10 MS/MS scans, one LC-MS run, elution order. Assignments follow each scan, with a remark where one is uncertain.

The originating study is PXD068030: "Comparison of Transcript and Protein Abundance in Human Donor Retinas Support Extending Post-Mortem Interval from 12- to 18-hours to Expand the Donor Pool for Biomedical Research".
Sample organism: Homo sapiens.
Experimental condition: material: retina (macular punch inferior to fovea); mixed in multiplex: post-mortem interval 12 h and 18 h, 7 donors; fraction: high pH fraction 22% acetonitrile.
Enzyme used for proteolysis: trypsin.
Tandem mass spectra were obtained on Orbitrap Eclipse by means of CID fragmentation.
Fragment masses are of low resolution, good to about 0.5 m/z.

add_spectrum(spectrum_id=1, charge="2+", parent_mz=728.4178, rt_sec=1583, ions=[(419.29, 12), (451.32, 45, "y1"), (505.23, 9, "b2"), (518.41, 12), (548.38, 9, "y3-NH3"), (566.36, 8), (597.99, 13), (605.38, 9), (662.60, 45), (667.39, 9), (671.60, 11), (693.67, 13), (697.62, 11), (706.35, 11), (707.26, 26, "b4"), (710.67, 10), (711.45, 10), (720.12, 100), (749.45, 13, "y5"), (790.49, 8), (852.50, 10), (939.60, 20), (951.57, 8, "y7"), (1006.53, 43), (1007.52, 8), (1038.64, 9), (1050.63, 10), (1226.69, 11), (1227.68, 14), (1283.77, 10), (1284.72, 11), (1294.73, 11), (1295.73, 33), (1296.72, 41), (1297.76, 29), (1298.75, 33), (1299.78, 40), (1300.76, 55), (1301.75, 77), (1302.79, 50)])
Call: [+304.2071]-AETTPSGGK[+304.2071]
Match probability: 90%
Not ruled out: -
Elemental formula: C50[13C]14H108N12[15N]4O21; Mass error: -1.1 ppm; Precursor neutral mass: 1454.821 Da; Residues whose order the peaks leave open: A1-E2, P5-G8

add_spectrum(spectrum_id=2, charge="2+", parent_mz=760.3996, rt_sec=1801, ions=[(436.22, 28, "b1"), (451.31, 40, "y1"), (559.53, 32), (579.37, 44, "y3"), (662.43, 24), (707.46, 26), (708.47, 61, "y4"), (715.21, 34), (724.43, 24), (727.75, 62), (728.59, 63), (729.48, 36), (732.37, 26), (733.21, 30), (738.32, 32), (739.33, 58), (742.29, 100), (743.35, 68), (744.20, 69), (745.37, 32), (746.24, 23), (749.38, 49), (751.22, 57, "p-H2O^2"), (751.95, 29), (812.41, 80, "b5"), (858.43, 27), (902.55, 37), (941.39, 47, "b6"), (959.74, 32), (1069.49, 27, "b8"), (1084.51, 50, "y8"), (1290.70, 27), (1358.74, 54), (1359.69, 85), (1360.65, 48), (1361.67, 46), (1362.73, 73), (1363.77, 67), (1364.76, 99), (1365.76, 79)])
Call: [+304.2071]-MSSSDEGAK[+304.2071]
Match probability: 99%
Not ruled out: -
Elemental formula: C50[13C]14H108N12[15N]4O23S; Mass error: +0.1 ppm; Precursor neutral mass: 1518.785 Da; Residues whose order the peaks leave open: S2-D5, G7-A8

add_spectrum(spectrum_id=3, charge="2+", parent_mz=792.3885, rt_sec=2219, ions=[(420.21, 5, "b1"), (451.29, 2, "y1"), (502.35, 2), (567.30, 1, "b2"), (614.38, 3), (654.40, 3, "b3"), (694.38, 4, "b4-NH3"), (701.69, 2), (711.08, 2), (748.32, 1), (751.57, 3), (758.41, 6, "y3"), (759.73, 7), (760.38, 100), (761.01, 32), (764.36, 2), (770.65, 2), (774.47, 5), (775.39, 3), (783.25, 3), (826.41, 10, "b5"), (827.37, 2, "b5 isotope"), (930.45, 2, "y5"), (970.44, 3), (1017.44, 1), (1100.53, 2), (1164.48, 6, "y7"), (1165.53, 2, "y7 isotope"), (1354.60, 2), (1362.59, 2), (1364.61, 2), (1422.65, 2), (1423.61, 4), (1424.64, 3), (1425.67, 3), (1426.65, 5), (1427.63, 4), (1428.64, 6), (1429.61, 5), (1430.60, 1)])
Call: [+304.2071]-DFSGDM[+15.9949]C[+57.0215]K[+304.2071]
Match probability: 90%
Not ruled out: -
Elemental formula: C54[13C]14H108N12[15N]4O22S2; Mass error: +0.5 ppm; Precursor neutral mass: 1582.762 Da; Residues whose order the peaks leave open: G4-D5, M6-C7

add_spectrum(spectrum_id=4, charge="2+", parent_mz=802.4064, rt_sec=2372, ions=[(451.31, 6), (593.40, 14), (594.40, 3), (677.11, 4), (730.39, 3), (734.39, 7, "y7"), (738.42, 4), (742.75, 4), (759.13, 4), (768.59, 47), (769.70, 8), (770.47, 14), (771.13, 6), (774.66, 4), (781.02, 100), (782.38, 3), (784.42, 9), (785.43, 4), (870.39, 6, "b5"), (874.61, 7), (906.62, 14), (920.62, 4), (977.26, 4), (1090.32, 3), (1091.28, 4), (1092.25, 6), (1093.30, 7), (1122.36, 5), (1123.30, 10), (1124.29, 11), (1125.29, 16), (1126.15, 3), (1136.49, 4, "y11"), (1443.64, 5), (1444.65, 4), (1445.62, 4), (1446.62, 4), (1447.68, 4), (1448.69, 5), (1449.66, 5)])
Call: [+304.2071]-YGVMDTTTAQGR
Match probability: 60%
Not ruled out: -
Precursor neutral mass: 1602.798 Da

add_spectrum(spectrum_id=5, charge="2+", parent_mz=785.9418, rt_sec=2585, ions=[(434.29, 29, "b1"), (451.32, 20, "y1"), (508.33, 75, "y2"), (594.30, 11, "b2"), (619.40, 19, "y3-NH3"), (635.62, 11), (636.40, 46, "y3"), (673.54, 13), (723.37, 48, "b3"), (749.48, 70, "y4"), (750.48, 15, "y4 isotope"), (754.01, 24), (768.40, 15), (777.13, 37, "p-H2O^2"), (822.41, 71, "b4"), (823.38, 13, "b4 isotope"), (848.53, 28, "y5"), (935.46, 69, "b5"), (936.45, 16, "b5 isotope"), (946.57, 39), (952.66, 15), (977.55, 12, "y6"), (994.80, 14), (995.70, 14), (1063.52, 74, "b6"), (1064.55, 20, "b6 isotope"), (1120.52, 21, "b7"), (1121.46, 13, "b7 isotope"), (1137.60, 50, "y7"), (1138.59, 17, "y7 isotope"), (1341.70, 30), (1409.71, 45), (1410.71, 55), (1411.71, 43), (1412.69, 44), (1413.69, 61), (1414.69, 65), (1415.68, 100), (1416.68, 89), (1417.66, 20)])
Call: [+304.2071]-EC[+57.0215]EVLQGK[+304.2071]
Match probability: 99%
Not ruled out: -
Elemental formula: C55[13C]14H117N13[15N]4O21S; Mass error: +0.6 ppm; Precursor neutral mass: 1569.869 Da; Residues whose order the peaks leave open: none

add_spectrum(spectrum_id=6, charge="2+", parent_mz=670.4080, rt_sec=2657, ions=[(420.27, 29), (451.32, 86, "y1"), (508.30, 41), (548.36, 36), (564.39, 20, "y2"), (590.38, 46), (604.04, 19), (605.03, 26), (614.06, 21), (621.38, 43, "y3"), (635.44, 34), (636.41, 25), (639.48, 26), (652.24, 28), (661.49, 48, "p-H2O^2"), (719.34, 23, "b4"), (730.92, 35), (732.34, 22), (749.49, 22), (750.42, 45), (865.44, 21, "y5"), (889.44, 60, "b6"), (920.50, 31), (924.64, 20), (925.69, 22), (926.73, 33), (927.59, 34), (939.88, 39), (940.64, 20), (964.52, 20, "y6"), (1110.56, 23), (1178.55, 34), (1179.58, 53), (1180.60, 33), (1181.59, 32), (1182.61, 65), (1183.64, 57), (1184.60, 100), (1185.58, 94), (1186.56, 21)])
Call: [+304.2071]-AVEDGIK[+304.2071]
Match probability: 99%
Not ruled out: -
Elemental formula: C47[13C]14H104N10[15N]4O18; Mass error: +0.8 ppm; Precursor neutral mass: 1338.801 Da; Residues whose order the peaks leave open: E3-D4

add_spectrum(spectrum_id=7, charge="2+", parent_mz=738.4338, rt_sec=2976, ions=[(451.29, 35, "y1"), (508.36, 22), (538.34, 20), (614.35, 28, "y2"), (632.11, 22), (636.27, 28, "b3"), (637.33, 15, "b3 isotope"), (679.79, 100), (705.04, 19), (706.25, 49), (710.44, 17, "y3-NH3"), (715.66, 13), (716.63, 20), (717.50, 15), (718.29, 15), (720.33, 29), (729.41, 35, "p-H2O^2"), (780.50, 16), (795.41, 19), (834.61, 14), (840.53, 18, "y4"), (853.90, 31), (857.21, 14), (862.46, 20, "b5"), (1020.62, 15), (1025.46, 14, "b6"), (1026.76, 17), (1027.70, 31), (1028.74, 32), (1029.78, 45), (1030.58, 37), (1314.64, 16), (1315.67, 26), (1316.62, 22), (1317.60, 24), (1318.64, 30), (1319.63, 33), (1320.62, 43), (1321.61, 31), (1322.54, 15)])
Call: [+304.2071]-ESDIIYK[+304.2071]
Match probability: 80%
Not ruled out: -
Precursor neutral mass: 1474.853 Da

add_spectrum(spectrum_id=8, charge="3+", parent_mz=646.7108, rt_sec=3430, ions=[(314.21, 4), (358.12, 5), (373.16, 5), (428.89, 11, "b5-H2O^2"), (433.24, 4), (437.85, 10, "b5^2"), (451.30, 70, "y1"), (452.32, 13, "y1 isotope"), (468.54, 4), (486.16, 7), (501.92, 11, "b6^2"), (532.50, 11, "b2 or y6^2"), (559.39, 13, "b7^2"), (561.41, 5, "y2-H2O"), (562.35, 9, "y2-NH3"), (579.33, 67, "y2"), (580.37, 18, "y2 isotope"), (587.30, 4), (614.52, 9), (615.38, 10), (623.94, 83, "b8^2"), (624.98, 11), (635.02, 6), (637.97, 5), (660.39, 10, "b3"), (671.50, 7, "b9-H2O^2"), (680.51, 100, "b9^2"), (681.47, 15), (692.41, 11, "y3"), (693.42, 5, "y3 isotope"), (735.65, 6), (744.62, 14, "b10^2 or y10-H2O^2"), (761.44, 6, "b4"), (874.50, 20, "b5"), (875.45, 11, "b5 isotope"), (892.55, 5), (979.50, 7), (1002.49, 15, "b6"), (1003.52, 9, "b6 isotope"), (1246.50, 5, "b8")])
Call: [+304.2071]-QVQTLQDELQK[+304.2071]
Match probability: 99%
Not ruled out: -
Elemental formula: C72[13C]14H146N18[15N]4O27; Mass error: +1.4 ppm; Precursor neutral mass: 1937.111 Da; Residues whose order the peaks leave open: Q1-Q3

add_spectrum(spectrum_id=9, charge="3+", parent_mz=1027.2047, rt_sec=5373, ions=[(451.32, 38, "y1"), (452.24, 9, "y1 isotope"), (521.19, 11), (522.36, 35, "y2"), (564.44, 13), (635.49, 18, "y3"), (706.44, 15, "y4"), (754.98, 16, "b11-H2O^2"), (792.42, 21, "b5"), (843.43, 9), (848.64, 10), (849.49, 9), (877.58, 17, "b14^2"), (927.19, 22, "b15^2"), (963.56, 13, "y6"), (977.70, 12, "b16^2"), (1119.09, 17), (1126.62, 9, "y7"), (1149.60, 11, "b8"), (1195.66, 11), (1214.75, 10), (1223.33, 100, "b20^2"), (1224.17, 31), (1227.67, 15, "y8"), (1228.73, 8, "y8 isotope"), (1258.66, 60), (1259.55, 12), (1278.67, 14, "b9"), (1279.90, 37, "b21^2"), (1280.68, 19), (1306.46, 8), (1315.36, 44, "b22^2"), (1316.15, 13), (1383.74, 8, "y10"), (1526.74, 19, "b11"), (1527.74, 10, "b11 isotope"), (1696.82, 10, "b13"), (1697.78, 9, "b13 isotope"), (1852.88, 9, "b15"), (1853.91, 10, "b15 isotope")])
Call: [+304.2071]-TEEAGDEIETFGLGVTYEQALAK[+304.2071]
Match probability: 99%
Not ruled out: -
Elemental formula: C124[13C]14H217N27[15N]4O47; Mass error: +0.9 ppm; Precursor neutral mass: 3078.592 Da; Residues whose order the peaks leave open: T1-G5, D6-I8, T10-F11, G12-L13, E18-Q19

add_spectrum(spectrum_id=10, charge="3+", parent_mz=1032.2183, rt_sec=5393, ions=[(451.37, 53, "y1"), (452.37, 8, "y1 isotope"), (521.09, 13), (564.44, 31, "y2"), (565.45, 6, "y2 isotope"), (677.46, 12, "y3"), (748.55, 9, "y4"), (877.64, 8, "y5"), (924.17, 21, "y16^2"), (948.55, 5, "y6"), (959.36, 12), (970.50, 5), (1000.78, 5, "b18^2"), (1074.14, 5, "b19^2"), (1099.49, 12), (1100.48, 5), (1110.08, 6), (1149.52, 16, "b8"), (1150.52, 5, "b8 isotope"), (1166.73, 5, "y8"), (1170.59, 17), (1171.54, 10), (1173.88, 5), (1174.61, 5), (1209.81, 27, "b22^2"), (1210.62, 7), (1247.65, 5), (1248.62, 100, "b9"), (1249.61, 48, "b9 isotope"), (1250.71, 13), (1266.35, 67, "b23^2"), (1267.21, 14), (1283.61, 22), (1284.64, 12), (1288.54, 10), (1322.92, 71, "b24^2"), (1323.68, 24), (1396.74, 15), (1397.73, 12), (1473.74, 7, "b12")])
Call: [+304.2071]-NAIDDGC[+57.0215]VVPGAGAVEVAM[+15.9949]AEALIK[+304.2071]
Match probability: 90%
Not ruled out: -
Elemental formula: C121[13C]14H226N30[15N]4O43S2; Mass error: -0.2 ppm; Precursor neutral mass: 3093.633 Da; Residues whose order the peaks leave open: N1-V8, P10-A12, G13-V17